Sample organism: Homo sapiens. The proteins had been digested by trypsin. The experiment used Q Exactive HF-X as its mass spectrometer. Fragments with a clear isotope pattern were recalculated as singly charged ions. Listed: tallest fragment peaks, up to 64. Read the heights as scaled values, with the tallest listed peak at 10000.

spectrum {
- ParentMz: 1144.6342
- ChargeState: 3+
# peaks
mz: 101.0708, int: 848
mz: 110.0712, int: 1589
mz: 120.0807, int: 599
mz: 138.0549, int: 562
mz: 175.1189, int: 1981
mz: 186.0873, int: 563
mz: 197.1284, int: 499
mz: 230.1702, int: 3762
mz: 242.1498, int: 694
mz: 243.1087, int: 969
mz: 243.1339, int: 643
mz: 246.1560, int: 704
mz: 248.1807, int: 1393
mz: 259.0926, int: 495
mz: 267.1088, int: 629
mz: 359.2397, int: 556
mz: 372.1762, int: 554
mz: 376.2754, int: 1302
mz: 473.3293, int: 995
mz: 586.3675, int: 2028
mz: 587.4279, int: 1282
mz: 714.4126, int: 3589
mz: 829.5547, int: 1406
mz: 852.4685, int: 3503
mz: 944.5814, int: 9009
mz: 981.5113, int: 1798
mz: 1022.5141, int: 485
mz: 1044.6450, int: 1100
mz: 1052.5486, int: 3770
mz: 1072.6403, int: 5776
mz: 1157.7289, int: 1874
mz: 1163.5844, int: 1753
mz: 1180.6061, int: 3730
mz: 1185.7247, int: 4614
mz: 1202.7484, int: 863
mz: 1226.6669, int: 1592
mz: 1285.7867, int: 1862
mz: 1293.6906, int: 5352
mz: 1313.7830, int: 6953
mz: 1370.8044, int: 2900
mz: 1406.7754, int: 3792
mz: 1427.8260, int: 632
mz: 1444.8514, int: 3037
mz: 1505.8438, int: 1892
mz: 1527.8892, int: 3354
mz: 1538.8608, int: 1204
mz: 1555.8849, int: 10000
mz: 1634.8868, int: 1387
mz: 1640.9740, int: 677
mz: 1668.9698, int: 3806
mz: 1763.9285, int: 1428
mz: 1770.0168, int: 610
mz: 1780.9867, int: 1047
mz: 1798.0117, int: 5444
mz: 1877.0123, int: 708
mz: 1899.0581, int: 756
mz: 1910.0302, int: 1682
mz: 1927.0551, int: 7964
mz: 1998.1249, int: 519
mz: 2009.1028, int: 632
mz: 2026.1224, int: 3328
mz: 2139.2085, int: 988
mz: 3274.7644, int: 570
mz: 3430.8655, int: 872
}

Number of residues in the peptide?
Residue count: 26.

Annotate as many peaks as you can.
[(175.12, "y1 +R"), (246.16, "y2 +A"), (359.24, "y3 +L"), (586.37, "y5 +LN"), (852.47, "y7 +HE"), (981.51, "y8 +E"), (1052.55, "y9 +A"), (1180.61, "y10 +Q"), (1293.69, "y11 +L"), (1406.78, "y12 +I"), (1505.84, "y13 +V"), (1634.89, "y14 +E"), (1763.93, "y15 +E"), (1877.01, "y16 +L"), (587.43, "b1 +[+229.1629]-K[+229.1629]"), (829.55, "b3 +LE"), (944.58, "b4 +D"), (1072.64, "b5 +Q"), (1185.72, "b6 +L"), (1313.78, "b7 +Q"), (1370.80, "b8 +G"), (1427.83, "b9 +G"), (714.41, "b9^2"), (1555.88, "b10 +Q"), (1668.97, "b11 +L"), (1798.01, "b12 +E"), (1927.06, "b13 +E"), (2026.12, "b14 +V"), (2139.21, "b15 +I"), (1163.58, "y10-NH3"), (1538.86, "b10-NH3"), (1780.99, "b12-NH3"), (1910.03, "b13-NH3"), (2009.10, "b14-NH3"), (1044.65, "a5"), (1157.73, "a6"), (1285.79, "a7"), (1527.89, "a10"), (1640.97, "a11"), (1770.02, "a12"), (1899.06, "a13"), (1998.12, "a14"), (186.09, "internal-QG"), (242.15, "internal-QL"), (243.11, "internal-QGG"), (243.13, "internal-LE"), (259.09, "internal-EE"), (267.11, "internal-EH"), (372.18, "internal-LEE"), (101.07, "imm Q"), (110.07, "imm H"), (230.17, "intact tag")]

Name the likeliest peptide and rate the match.
[+229.1629]-K[+229.1629]LEDQLQGGQLEEVILQAEHELNLAR
How sure: 0.99
Close rivals: none

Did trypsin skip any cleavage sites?
The count is 1, after K1.

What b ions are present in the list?
b1, b3, b4, b5, b6, b7, b8, b9, b10, b11, b12, b13, b14 and b15.

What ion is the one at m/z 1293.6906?
m/z 1293.6906 is y11: the last 11 residues (LQAEHELNLAR), charge 1+.

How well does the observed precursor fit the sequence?
Using the theoretical m/z of 1144.6348, one obtains an error of -0.5 ppm.